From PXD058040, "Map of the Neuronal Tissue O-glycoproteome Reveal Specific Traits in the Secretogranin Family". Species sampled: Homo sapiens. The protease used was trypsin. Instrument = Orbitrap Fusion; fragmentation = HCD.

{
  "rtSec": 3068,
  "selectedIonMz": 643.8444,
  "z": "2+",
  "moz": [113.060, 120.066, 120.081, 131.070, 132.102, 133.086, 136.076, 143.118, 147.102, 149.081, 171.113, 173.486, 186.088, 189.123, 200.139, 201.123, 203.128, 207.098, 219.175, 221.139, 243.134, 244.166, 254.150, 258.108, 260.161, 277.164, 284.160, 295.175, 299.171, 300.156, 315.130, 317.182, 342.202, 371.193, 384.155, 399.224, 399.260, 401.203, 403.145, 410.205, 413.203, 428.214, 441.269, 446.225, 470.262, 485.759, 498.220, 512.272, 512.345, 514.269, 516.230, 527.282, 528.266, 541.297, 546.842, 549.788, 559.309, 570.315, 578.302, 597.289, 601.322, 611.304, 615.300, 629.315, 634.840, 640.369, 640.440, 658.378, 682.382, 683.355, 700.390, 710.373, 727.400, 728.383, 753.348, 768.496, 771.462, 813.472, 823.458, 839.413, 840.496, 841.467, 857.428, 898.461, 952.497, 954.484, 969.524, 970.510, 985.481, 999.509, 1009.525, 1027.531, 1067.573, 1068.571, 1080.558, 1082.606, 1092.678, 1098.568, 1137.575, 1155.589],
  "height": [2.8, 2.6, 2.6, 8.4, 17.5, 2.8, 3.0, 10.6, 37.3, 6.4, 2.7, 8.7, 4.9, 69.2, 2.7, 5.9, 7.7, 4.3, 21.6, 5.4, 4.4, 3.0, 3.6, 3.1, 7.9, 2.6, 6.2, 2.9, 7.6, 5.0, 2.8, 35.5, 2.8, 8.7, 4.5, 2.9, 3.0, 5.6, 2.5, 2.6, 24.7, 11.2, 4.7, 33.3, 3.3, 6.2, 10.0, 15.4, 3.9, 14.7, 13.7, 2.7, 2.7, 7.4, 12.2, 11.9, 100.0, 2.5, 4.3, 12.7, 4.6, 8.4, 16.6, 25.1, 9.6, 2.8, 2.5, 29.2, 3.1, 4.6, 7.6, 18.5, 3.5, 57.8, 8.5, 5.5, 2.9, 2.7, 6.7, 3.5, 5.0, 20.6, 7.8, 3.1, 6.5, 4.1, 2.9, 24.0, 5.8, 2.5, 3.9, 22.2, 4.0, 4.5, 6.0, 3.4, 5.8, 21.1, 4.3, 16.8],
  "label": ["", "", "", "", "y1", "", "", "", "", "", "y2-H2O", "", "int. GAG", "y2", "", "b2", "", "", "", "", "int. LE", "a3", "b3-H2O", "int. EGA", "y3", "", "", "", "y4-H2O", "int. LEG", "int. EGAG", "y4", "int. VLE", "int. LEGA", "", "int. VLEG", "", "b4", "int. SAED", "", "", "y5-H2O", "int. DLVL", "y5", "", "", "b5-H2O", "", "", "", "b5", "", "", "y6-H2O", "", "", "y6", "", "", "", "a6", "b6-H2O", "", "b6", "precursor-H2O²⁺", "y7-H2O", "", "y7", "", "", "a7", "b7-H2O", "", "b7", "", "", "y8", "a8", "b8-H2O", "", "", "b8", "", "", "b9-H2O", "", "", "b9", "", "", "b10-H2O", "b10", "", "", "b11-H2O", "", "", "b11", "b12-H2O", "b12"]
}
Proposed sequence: LSAEDLVLEGAGL
Chance of being right: 0.99
Modifications: none; Chemical formula: C56H95N13O21; Monoisotopic mass: 1285.6765 Da; Cleavages seen: 10 of 12; Source protein: Laminin subunit gamma-1 (LAMC1, P11047); Position in protein: 590-602; Taxon: Homo sapiens; Observed mass: 1285.674 Da